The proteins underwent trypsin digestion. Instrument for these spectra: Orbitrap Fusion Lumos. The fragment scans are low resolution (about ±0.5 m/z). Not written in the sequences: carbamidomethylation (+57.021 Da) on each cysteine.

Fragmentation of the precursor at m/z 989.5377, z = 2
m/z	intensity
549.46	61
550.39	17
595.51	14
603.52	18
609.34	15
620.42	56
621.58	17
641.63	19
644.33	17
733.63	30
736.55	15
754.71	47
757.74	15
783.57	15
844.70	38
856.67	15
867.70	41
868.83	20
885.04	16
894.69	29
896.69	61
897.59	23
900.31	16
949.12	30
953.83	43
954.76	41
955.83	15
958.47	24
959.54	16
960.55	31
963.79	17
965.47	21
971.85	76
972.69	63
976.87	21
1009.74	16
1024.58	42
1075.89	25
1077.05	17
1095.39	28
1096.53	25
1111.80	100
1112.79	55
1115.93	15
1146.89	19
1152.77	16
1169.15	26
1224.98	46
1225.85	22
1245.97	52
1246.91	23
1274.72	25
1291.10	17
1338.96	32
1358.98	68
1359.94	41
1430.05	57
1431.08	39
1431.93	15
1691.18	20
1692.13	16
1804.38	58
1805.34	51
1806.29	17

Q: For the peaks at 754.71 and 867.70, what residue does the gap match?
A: Delta = 112.99; match: leucine or isoleucine (L/I) (residue mass 113.08).

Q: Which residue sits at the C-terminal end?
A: Arginine, written R.

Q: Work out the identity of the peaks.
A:
- y4, 549.46
- y5, 620.42
- y6, 733.63
- y7, 896.69
- y8, 1024.58
- y9, 1111.80
- y10, 1224.98
- b6, 641.63
- b7, 754.71
- b8, 867.70
- b11, 1245.97
- b12, 1358.98
- b13, 1430.05
- b15, 1691.18
- y5-17, 603.52
- b7-18, 736.55
- y4 M+1, 550.39
- y5 M+1, 621.58
- b8 M+1, 868.83
- y7 M+1, 897.59
- y9 M+1, 1112.79
- y10 M+1, 1225.85
- b11 M+1, 1246.91
- b12 M+1, 1359.94
- b13 M+1, 1431.08
- b15 M+1, 1692.13

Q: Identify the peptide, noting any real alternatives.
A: EDIAVILISQYIANM(ox)IR, probability 99%

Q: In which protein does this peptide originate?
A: V-type proton ATPase subunit F (SELMODRAFT_73696, D8QP39), residues 67 to 83 (other genes whose proteins hold it: 1).

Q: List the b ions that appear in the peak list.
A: b6, b7, b8, b11, b12, b13 and b15.

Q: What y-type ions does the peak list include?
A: y4, y5, y6, y7, y8, y9 and y10.

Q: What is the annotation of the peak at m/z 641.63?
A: The peak at m/z 641.63 is assigned to b6, which represents the first 6 residues (EDIAVI), charge 1+.